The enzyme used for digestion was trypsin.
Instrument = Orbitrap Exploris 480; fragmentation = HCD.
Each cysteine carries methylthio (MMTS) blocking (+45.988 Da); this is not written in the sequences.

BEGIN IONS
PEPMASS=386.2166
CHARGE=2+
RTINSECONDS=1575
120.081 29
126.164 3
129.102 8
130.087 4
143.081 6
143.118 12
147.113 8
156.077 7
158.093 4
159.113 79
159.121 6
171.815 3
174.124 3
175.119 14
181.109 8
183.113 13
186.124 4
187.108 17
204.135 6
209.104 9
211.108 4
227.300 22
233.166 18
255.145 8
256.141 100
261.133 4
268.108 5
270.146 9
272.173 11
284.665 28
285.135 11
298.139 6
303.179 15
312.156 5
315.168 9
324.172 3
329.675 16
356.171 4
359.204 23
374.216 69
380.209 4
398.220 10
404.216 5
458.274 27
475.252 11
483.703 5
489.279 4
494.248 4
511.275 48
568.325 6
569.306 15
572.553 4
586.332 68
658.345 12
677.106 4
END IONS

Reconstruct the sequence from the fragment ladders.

With m/z 386.2166 and charge 2+, the precursor has a neutral mass of 770.419 Da.

The y series goes from the C-terminus, and its starting value is water plus a proton (19.018):
y1 175.119: +156.101 = R
y 303.179: +128.060 = possibly Q, or A + G (order not shown)
y 374.216: +71.037 = A
y 511.275: +137.059 = H
y 658.345: +147.070 = F
Step from the last y ion to MH+: 113.08 = L/I

Sequence with mass gaps: LFHA[128.060 Da]R. L stands for leucine or isoleucine, which have the same mass.

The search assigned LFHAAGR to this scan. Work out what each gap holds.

- AG: calculated 128.059, observed 128.060
Its calculated mass is 770.419 Da, and the precursor gives 770.419.

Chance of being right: 0.99
Ion assignments:
120.081 immonium F
143.081 int AA
158.093 y1-17
175.119 y1
181.109 int HA-28
209.104 int HA
233.166 a2
256.141 y5^2
285.135 int FH
303.179 y3
329.675 y6^2
356.171 int FHA
374.216 y4
380.209 b3-18
398.220 b3
494.248 y5-17
511.275 y5
658.345 y6